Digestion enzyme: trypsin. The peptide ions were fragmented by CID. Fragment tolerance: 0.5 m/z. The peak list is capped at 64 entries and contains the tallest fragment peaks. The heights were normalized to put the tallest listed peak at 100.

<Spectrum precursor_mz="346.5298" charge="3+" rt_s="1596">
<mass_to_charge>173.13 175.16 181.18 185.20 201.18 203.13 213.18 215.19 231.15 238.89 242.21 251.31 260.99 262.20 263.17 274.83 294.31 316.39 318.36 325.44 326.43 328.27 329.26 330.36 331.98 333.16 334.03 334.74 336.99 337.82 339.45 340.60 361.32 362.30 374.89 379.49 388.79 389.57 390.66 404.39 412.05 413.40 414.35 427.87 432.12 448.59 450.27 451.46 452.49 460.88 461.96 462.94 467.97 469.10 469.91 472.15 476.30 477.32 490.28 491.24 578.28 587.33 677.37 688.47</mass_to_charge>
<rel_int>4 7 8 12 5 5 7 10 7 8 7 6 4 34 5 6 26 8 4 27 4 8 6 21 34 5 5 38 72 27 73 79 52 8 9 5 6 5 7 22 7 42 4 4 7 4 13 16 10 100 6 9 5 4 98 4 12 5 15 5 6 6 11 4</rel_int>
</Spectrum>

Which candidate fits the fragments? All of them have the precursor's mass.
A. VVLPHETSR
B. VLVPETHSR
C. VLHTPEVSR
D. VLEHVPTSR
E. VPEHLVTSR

C
b and y ions matched in the spectrum: 6 for A, 7 for B, 17 for C, 9 for D and 10 for E.

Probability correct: 99%
Marked peaks:
| m/z | ion |
|---|---|
| 175.16 | y1 |
| 181.18 | y3 2+ |
| 185.20 | a2 |
| 213.18 | b2 |
| 262.20 | y2 |
| 294.31 | y5 2+ |
| 330.36 | b6-H2O 2+ |
| 339.45 | b6 2+ |
| 340.60 | prec-H2O 3+ |
| 361.32 | y3 |
| 362.30 | y3 13C |
| 388.79 | b7 2+ |
| 404.39 | y7-H2O 2+ |
| 413.40 | y7 2+ |
| 451.46 | b4 |
| 469.91 | y8 2+ |
| 490.28 | y4 |
| 491.24 | y4 13C |
| 587.33 | y5 |
| 677.37 | b6 |
| 688.47 | y6 |